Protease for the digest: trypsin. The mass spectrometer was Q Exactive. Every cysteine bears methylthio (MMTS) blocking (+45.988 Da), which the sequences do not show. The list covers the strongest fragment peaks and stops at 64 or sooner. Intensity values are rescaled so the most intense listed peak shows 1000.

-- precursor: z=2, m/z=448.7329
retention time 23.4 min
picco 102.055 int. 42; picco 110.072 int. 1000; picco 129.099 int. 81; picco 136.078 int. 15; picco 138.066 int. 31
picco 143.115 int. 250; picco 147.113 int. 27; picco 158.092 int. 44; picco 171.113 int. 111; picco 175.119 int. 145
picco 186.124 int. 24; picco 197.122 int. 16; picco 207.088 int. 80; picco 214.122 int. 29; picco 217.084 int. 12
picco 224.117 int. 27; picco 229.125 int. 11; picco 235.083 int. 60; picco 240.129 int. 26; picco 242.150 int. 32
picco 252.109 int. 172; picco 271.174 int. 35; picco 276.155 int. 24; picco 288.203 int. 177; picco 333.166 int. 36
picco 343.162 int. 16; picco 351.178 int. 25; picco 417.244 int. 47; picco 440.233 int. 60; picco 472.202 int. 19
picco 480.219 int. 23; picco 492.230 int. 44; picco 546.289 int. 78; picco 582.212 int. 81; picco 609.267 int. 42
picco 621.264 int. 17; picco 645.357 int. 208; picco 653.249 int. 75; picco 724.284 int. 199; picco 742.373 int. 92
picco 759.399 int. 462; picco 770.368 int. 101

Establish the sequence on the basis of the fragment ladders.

In neutral form, the 2+ precursor at m/z 448.7329 has a mass of 895.451 Da.

y ladder from the C-terminus, baseline water + proton = 19.018:
y1 175.119: +156.101 = R
y2 288.203: +113.084 = L/I
y3 417.244: +129.041 = E
y4 546.289: +129.045 = E
y5 645.357: +99.068 = V
y6 759.399: +114.042 = N
Subtracting the last y ion from MH+: 137.06 = H

Beginning at a proton (1.007), read the b ions from the N-terminus:
b2 252.109: +251.102 = tentatively H + N, order unknown
b3 351.178: +99.069 = V
b4 480.219: +129.041 = E
b5 609.267: +129.048 = E
Final b -> MH+ less water: 269.18 = tentatively L/I + R, order unknown

HNVEELR matches; calculated mass 895.451 Da. The masses do not tell L from I, so that choice is not read from the ladders.

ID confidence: confident, 99%
Explained peaks: {"y1": 175.119, "y2": 288.203, "y3": 417.244, "y4": 546.289, "y5": 645.357, "y6": 759.399, "b2": 252.109, "b3": 351.178, "b4": 480.219, "b5": 609.267, "y1-17": 158.092, "y2-17": 271.174, "y6-17": 742.373, "b2-17": 235.083, "b3-18": 333.166, "a2": 224.117, "int NVE": 343.162, "int NVEE": 472.202, "Imm-E": 102.055, "Imm-H": 110.072}